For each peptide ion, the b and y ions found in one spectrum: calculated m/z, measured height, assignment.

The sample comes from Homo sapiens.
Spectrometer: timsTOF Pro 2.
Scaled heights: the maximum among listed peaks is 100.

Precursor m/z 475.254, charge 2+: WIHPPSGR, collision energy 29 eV
300.171 ... 6 (b2)
416.225 ... 15 (y4)
437.230 ... 12 (b3)
513.278 ... 100 (y5)
534.282 ... 15 (b4)
650.337 ... 14 (y6)

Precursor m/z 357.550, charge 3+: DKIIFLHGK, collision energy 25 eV
341.193 ... 42 (y3)
357.213 ... 100 (b3)
454.277 ... 98 (y4)
601.346 ... 86 (y5)
617.366 ... 51 (b5)
714.430 ... 57 (y6)

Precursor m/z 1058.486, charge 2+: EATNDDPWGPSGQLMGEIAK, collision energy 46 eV
331.234 ... 60 (y3)
517.298 ... 95 (y5)
531.205 ... 46 (b5)
646.231 ... 100 (b6)
648.339 ... 35 (y6)
743.284 ... 24 (b7)
761.423 ... 94 (y7)
889.481 ... 45 (y8)
929.364 ... 15 (b8)
946.503 ... 31 (y9)
986.385 ... 54 (b9)
1033.535 ... 12 (y10)
1083.438 ... 13 (b10)
1130.587 ... 29 (y11)
1187.609 ... 35 (y12)
1373.688 ... 31 (y13)
1468.634 ... 40 (b14)
1470.741 ... 21 (y14)

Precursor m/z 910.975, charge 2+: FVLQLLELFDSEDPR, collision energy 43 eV
247.144 ... 76 (b2)
272.172 ... 97 (y2)
360.228 ... 54 (b3)
488.287 ... 51 (b4)
516.241 ... 59 (y4)
601.371 ... 59 (b5)
603.273 ... 66 (y5)
714.455 ... 45 (b6)
718.300 ... 100 (y6)
843.497 ... 61 (b7)
865.369 ... 86 (y7)
956.582 ... 95 (b8)
978.453 ... 67 (y8)
1103.650 ... 42 (b9)
1107.495 ... 63 (y9)
1220.579 ... 34 (y10)
1333.663 ... 39 (y11)
1461.722 ... 26 (y12)

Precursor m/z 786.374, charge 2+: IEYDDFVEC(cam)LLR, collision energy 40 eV
243.134 ... 44 (b2)
401.287 ... 51 (y3)
406.197 ... 4 (b3)
521.224 ... 26 (b4)
561.318 ... 100 (y4)
636.251 ... 61 (b5)
690.360 ... 62 (y5)
783.320 ... 23 (b6)
789.429 ... 33 (y6)
882.388 ... 20 (b7)
936.497 ... 52 (y7)
1051.524 ... 22 (y8)
1166.551 ... 27 (y9)
1329.614 ... 27 (y10)
1458.657 ... 13 (y11)

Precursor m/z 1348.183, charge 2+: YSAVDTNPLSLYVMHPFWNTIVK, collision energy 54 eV
460.313 ... 60 (y4)
536.235 ... 100 (b5)
574.356 ... 12 (y5)
751.326 ... 61 (b7)
1004.556 ... 97 (y8)
1048.495 ... 69 (b10)
1141.615 ... 71 (y9)
1324.642 ... 48 (b12)
1534.787 ... 71 (y12)

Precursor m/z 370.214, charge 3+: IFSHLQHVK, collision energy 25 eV
261.160 ... 33 (b2)
381.224 ... 49 (y6 2+)
383.240 ... 38 (y3)
424.741 ... 58 (y7 2+)
485.251 ... 46 (b4)
498.275 ... 100 (y8 2+)
511.299 ... 34 (y4)
624.383 ... 93 (y5)
726.393 ... 20 (b6)
761.442 ... 45 (y6)
848.474 ... 39 (y7)
863.452 ... 26 (b7)